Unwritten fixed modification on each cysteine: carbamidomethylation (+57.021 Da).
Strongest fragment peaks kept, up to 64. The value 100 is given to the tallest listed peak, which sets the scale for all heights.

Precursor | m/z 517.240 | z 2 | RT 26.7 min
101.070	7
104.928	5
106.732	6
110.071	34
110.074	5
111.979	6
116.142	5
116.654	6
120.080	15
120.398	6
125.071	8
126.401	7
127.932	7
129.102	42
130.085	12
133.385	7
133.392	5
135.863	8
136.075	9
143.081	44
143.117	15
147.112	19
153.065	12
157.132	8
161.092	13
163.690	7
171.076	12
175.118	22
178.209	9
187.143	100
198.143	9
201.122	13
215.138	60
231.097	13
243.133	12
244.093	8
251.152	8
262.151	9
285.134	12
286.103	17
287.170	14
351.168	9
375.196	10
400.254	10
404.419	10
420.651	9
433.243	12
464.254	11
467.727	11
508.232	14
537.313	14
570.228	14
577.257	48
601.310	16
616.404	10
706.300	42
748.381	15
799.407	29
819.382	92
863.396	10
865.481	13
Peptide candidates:
1. [Acetyl]-GADFHLGM[Oxidation]K (high, 85%)
2. something unlisted (very low, 15%)
Molecular formula: C45H68N12O14S | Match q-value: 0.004 | Protein match: OmpA/MotB domain protein (Fjoh_2321, A5FHI0) | Stretches of unproven order: G7-M8
Peaks accounted for: y1 = 147.112, y3 = 351.168, y4 = 464.254, y5 = 601.310, y6 = 748.381, y7 = 863.396, y8(2+) = 467.727, b2 = 171.076, b3 = 286.103, b5 = 570.228, y1-H2O = 129.102, y1-NH3 = 130.085, y3-CH4SO = 287.170, y4-CH4SO = 400.254, y5-CH4SO = 537.313, y7-CH4SO = 799.407, b2-H2O = 153.065, a2 = 143.081, precursor-H2O(2+) = 508.232, imm(H) = 110.071, imm(F) = 120.080

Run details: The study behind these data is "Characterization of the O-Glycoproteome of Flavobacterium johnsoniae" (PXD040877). The sample derives from Flavobacterium johnsoniae UW101. Recorded for this sample: strain: UW101; extract: SDS-PAGE gel bands, trypsin digest. Proteins were proteolysed with trypsin. Acquisition was done on Orbitrap Fusion Lumos.